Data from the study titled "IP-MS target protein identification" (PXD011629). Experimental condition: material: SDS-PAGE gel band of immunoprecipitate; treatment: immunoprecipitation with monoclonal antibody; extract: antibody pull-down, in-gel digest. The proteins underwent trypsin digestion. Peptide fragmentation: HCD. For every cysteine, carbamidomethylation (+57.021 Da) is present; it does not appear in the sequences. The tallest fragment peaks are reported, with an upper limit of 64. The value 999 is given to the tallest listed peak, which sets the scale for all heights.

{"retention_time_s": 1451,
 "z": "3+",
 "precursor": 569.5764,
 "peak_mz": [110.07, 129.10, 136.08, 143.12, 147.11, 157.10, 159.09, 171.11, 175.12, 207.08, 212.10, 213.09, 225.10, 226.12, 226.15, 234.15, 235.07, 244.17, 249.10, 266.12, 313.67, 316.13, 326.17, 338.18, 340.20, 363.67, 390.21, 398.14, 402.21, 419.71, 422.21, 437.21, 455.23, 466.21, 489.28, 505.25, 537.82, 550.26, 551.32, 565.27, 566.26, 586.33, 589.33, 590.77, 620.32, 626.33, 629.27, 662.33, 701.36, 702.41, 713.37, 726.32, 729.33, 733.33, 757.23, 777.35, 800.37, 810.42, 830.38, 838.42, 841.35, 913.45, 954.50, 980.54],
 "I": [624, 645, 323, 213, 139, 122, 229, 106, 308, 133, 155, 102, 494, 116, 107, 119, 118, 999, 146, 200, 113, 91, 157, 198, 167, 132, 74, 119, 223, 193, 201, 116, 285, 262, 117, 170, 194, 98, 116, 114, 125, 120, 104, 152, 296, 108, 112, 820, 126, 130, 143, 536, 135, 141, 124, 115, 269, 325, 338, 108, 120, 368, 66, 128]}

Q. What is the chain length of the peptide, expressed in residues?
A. The peptide is 14 residues long.

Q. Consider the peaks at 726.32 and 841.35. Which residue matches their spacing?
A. The residue mass of aspartate (D) is 115.03, which matches the gap of 115.03.

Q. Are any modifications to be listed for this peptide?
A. Yes, specifically oxidation on M1 and oxidation on M13.

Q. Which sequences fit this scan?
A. M(+15.99)SYEPNKDPYGSM(+15.99)R, 99%

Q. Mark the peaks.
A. 136.08 [imm. Y]; 175.12 [y1]; 207.08 [a2]; 235.07 [b2]; 340.20 [internal PNK]; 363.67 [y6++]; 398.14 [b3]; 402.21 [y4-CH4SO]; 455.23 [internal PNKD]; 466.21 [y4]; 565.27 [y5-CH4SO]; 590.77 [y10++]; 629.27 [y5]; 662.33 [y6-CH4SO]; 726.32 [y6]; 777.35 [y7-CH4SO]; 841.35 [y7]
Likely co-fragmented peptide: INHESQWPSHVSQR/3 at m/z 568.94, with 390.21 [y3]; 489.28 [y4]; 626.33 [y5]; 713.37 [y6]; 810.42 [y7]